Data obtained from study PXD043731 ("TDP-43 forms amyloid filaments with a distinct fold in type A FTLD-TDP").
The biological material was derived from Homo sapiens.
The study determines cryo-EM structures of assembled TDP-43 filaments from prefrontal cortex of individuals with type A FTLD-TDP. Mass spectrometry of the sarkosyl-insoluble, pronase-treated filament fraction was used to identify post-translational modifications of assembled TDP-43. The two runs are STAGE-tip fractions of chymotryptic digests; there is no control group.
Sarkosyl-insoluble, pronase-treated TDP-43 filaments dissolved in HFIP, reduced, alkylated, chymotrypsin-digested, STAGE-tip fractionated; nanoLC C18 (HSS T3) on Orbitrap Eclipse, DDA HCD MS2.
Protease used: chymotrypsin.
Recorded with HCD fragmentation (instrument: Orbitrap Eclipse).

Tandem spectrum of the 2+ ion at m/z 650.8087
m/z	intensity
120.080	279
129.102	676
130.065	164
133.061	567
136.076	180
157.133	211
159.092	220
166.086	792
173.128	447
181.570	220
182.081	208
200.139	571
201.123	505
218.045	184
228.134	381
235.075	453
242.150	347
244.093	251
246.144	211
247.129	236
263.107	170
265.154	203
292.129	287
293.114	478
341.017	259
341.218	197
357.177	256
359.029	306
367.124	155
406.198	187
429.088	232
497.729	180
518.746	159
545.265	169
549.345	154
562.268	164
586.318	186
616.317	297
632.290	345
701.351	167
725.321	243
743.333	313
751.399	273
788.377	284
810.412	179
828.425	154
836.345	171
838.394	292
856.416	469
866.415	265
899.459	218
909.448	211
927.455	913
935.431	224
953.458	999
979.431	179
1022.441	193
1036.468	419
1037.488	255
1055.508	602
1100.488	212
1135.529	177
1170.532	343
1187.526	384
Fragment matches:
166.086  y1 +F
265.154  y2 +V
549.345  y5 +KVG
751.399  y7 +SD
866.415  y8 +D
953.458  y9 +S
1100.488  y10 +M(ox)
1187.526  y11 +S
201.123  b2 +IS
979.431  b9
1036.468  b10 +G
1135.529  b11 +V
173.128  a2
120.080  F immonium
Putative IDs:
#1 ISM(ox)SDSDKVGVF | high
Formula: C55H89N13O21S; Calculated mass: 1299.6017 Da; Intensity explained: 27%; Backbone bonds with an ion: 9 of 11; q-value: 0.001; Protein's organism: Homo sapiens; Observed mass: 1299.603 Da; Residues the ladder does not order: S6-D7, K8-V9